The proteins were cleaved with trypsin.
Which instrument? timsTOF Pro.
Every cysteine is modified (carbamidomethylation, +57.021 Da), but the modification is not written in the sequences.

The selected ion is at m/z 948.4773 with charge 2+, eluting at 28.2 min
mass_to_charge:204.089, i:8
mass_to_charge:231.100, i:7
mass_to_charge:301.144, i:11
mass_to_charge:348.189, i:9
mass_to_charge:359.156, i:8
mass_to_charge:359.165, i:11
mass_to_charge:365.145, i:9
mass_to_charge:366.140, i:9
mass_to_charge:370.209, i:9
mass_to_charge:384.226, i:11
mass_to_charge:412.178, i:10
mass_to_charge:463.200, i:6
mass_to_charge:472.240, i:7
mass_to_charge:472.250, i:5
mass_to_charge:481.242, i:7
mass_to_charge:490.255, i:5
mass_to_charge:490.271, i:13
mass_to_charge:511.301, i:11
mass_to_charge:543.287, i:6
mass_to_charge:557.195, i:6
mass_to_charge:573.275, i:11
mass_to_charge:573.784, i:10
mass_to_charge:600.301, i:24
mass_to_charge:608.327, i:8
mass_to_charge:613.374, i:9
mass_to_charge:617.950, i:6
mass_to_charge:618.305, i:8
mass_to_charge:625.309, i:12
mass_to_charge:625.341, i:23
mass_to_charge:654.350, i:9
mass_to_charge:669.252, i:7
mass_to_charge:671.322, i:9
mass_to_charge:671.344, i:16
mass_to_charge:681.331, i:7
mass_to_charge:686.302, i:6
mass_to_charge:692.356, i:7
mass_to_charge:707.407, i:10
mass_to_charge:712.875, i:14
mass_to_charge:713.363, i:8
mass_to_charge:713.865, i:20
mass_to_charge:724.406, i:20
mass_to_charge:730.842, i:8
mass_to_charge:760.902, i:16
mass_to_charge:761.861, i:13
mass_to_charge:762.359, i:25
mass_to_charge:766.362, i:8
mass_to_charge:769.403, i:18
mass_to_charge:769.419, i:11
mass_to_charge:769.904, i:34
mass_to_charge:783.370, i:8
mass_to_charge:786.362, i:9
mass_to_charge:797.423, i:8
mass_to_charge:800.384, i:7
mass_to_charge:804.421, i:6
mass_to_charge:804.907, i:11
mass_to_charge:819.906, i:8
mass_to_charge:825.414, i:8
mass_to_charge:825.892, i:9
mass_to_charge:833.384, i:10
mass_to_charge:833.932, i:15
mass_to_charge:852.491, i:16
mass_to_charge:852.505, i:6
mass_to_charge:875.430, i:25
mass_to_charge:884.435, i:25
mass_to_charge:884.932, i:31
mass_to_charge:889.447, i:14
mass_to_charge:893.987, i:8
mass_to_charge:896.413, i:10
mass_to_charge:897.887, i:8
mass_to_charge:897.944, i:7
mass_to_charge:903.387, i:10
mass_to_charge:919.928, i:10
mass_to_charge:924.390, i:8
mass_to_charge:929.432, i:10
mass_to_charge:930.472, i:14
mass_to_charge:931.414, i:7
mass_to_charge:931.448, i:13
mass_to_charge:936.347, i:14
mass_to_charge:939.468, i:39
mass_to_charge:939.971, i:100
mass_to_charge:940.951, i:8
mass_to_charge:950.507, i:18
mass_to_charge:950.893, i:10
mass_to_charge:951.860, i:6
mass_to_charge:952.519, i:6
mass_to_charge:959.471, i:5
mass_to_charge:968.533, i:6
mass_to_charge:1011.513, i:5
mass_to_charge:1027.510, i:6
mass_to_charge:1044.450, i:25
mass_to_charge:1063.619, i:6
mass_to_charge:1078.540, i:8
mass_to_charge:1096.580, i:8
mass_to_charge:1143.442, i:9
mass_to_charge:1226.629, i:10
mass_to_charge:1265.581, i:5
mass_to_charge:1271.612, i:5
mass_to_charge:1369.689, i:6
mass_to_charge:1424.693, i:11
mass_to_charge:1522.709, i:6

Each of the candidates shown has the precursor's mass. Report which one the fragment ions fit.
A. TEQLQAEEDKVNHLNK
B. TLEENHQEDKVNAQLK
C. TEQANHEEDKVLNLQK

A, namely TEQLQAEEDKVNHLNK. Matched fragment ions of the b and y series: 20 for A, 2 for B and 6 for C.

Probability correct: 99%
Peak identities: b2 at 231.100, b3 at 359.156, int QLQ at 370.209, b4 at 472.240, y4 at 511.301, b5 at 600.301, y5-NH3 at 608.327, y5 at 625.341, b6 at 671.344, y6 at 724.406, y13-NH3++ at 760.902, b13++ at 761.861, y13++ at 769.403, b7 at 800.384, y7 at 852.505, b15++ at 875.430, y15-NH3++ at 889.447, y15++ at 897.944, b8 at 929.432, p-H2O++ at 939.468, p-NH3++ at 939.971, y8-NH3 at 950.507, b9 at 1044.450, y9 at 1096.580, b11 at 1271.612, y12 at 1424.693, b13 at 1522.709